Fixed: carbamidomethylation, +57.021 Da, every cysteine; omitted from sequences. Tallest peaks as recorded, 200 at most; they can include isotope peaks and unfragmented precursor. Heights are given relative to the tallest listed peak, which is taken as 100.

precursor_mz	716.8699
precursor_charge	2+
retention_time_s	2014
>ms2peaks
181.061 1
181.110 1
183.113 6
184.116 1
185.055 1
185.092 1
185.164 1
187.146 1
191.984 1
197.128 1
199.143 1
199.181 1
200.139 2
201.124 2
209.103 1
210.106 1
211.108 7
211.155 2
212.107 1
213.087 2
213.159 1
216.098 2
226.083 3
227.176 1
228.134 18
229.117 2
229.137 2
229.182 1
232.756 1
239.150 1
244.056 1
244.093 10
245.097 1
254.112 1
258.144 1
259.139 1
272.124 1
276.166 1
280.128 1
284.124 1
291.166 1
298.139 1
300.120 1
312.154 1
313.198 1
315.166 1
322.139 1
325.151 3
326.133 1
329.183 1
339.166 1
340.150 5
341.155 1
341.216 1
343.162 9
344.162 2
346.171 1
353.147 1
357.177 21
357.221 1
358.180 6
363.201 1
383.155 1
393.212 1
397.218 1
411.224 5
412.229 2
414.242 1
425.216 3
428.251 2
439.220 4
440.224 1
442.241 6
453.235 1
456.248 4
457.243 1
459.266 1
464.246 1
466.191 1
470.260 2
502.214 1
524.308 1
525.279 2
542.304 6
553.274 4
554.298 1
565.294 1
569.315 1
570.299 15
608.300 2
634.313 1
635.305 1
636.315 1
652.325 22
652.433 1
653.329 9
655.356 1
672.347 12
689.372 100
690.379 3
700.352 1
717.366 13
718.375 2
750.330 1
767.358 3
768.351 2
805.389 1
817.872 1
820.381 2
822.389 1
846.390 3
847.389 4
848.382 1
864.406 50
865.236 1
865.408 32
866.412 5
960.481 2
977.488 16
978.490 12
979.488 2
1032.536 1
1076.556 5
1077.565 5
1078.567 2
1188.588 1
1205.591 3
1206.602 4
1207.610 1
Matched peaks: y2 = 276.166 | y3 = 363.201 | y4 = 464.246 | y5 = 565.294 | y6 = 652.325 | y7 = 767.358 | y8 = 864.406 | y9 = 977.488 | y10 = 1076.556 | y11 = 1205.591 | b2 = 228.134 | b3 = 357.177 | b4 = 456.248 | y2-NH3 = 259.139 | y3-NH3 = 346.171 | y6-H2O = 634.313 | y6-NH3 = 635.305 | y7-NH3 = 750.330 | y8-H2O = 846.390 | b2-NH3 = 211.108 | b3-H2O = 339.166 | b3-NH3 = 340.150 | b4-NH3 = 439.220 | a2 = 200.139 | a3 = 329.183 | a4 = 428.251 | int PD-CO = 185.092 | int VL-CO = 185.164 | int EV-CO = 201.124 | int PD = 213.087 | int VL = 213.159 | int NE-CO = 216.098 | int NE-H2O = 226.083 | int EV = 229.117 | int NE = 244.093 | int PDS = 300.120 | int NEV-H2O = 325.151 | int NEV = 343.162 | int PDSTT = 502.214 | b2 13C = 229.137 | int NE 13C = 245.097 | b3-NH3 13C = 341.155 | int NEV 13C = 344.162 | b3 13C = 358.180 | b4-NH3 13C = 440.224 | y6 13C = 653.329 | y8 13C = 865.408 | y8 13C2 = 866.412 | y9 13C = 978.490 | y9 13C2 = 979.488 | y10 13C = 1077.565 | y10 13C2 = 1078.567 | y11 13C = 1206.602 | y11 13C2 = 1207.610
Match: LNEVLPDSTTSTR 99%
Modifications: none
Calculated monoisotopic mass: 1431.7205 Da
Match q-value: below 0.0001
Stretches of unproven order: L1-N2, T12-R13

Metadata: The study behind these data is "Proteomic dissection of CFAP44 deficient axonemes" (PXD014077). Derived from Leishmania mexicana MHOM/GT/2001/U1103. Experimental condition: strain: MHOM/GT/2001/U1103 Cas9 T7; material: flagellar skeletons (axonemes) of promastigotes; genotype: parental (Cas9 T7); extract: detergent- and salt-insoluble flagellar skeleton fraction. The proteins had been digested by trypsin. Recorded with HCD fragmentation (instrument: Q Exactive).